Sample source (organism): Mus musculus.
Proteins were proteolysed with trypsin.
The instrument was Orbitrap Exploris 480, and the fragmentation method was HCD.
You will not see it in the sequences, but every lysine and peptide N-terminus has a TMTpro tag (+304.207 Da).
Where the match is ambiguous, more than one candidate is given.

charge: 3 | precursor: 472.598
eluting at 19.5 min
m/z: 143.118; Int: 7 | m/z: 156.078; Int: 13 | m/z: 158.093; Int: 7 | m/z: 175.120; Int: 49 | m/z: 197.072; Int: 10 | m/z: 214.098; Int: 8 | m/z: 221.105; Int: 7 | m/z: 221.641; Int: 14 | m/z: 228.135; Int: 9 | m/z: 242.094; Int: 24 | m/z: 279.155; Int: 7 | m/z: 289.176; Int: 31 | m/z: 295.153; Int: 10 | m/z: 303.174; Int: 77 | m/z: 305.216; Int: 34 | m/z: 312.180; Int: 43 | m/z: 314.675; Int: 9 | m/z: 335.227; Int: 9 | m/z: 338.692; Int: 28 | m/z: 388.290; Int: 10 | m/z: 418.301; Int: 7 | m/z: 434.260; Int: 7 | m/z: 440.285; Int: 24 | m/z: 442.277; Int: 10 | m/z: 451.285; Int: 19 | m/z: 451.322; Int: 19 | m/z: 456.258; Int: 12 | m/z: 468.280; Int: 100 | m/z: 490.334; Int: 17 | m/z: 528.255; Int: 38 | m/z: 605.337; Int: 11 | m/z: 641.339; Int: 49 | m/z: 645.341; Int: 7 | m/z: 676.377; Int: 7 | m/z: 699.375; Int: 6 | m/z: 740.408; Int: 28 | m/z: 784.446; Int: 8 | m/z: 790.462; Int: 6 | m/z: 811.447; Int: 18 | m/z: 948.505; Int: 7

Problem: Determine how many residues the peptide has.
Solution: 9 residues.

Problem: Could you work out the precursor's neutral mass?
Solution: Take the m/z, subtract 1.00728, multiply what remains by 3, and you get 1414.772 Da.

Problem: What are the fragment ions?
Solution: 175.12 [y(1)], 312.18 [y(2)], 528.26 [y(4)], 641.34 [y(5)], 740.41 [y(6)], 811.45 [y(7)], 948.51 [y(8)], 468.28 [b(1)], 605.34 [b(2)], 303.17 [b(2)++], 676.38 [b(3)], 338.69 [b(3)++], 158.09 [y(1)-NH3], 295.15 [y(2)-NH3], 440.29 [a(1)], 305.22 [whole tag]

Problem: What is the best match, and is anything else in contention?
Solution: YHAVISEHR
ID confidence: 0.99

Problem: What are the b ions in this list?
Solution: b1, b2 and b3.

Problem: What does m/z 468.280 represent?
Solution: m/z 468.280 is due to b(1), that is, the first residue (Y), charge 1+.

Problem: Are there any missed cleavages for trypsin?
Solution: None were missed.

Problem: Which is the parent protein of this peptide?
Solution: Coiled-coil domain-containing protein 127 (Ccdc127, Q3TC33), residues 74 to 82.